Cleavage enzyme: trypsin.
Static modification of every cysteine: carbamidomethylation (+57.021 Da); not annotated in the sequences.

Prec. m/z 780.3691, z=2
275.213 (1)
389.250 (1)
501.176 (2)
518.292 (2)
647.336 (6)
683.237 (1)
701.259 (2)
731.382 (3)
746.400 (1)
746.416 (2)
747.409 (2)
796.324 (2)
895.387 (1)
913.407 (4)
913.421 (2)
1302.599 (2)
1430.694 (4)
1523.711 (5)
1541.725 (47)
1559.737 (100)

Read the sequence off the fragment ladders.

The uncharged mass of the precursor at m/z 780.3691 (2+) is 1558.724 Da.

y ladder, starting at 19.018 for water plus a proton, read from the C-terminus:
y2 275.213: +256.195 = possibly K + K
y3 389.250: +114.037 = N
y4 518.292: +129.042 = E
y5 647.336: +129.044 = E
y6 746.400: +99.064 = V
y? 1302.599: +556.199 = unidentified residues
y? 1430.694: +128.095 = K
The whole peptide (MH+) lies 129.04 above the last y ion, matching E

b ions in order from the N-terminus, measured from a proton (1.007):
b? 501.176: +500.169 = unidentified residues
b? 701.259: +200.083 = a gap (could be A + E, in either order)
b? 913.407: +212.148 = a gap (could be L/I + V, in either order)

Across the two ladders, b 501.176 to the complement of y 1302.599: 243.04 = Y(+79.97)
Across the two ladders, b 701.259 to the complement of y 746.400: 113.08 = L/I

From these steps alone: EKY[Phospho]<gap 200.083>LVEEN<gap 256.195>. L is written for L/I.

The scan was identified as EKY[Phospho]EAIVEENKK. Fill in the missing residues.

Gap 200.083 -> EA (200.080)
Gap 256.195 -> KK (256.190)
Peptide mass: 1558.728 Da (calculated).

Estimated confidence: 99%
Fragment annotation: y2 at 275.213; y3 at 389.250; b3 at 501.176; y4 at 518.292; y5 at 647.336; b5-H2O at 683.237; b5 at 701.259; prec-H3PO4++ at 731.382; y6 at 746.400; b6-H2O at 796.324; b7-H2O at 895.387; b7 at 913.407; y10 at 1302.599; y11 at 1430.694; prec at 1559.737